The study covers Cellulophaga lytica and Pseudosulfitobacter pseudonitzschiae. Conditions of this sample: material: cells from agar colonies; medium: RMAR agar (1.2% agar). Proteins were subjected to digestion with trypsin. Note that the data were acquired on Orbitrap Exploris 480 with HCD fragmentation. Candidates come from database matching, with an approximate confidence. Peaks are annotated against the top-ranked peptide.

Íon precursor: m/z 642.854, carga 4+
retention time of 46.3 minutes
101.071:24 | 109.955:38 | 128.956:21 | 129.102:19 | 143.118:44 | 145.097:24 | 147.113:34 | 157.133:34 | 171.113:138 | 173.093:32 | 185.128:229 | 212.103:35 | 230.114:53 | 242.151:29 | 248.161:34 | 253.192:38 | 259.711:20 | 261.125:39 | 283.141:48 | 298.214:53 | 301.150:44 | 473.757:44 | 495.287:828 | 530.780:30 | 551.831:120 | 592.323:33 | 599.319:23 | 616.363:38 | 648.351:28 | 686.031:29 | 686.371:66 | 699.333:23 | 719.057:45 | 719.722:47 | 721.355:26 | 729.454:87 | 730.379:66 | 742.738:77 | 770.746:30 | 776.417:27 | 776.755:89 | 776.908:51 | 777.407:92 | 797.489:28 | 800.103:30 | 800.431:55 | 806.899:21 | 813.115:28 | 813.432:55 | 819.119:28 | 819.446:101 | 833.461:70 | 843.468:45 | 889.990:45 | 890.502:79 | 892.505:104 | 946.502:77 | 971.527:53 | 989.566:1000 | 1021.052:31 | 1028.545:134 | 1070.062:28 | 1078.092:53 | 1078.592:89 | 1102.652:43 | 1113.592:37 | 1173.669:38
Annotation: [(147.113, "y1"), (248.161, "y2"), (592.323, "y5"), (721.355, "y6"), (946.502, "y8"), (473.757, "y8(2+)"), (530.780, "y9(2+)"), (776.908, "y13(2+)"), (833.461, "y14(2+)"), (889.990, "y15(2+)"), (971.527, "y16(2+)"), (1028.545, "y17(2+)"), (686.031, "y17(3+)"), (1078.092, "y18(2+)"), (719.057, "y18(3+)"), (1113.592, "y19(2+)"), (742.738, "y19(3+)"), (776.417, "y20(3+)"), (800.103, "y21(3+)"), (819.119, "y22(3+)"), (171.113, "b2"), (242.151, "b3"), (129.102, "y1-H2O"), (495.287, "b6-H2O"), (143.118, "a2"), (212.103, "internal-GAT-H2O"), (230.114, "internal-GAT"), (301.150, "internal-GATA"), (686.371, "y17(3+) M+1"), (777.407, "y13(2+) M+1"), (800.431, "y21(3+) M+1"), (1078.592, "y18(2+) M+1")]
Best match: IGATAVNYLLHEILNPKENMVTK
Probability: 0.99
Bonds covered: 16 of 22 | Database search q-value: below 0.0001 | Protein: Transcriptional regulator, LacI family (Celly_0704, F0RBS2) | Location: 302-324 | Taxon: Cellulophaga lytica | Precursor neutral mass: 2567.387 Da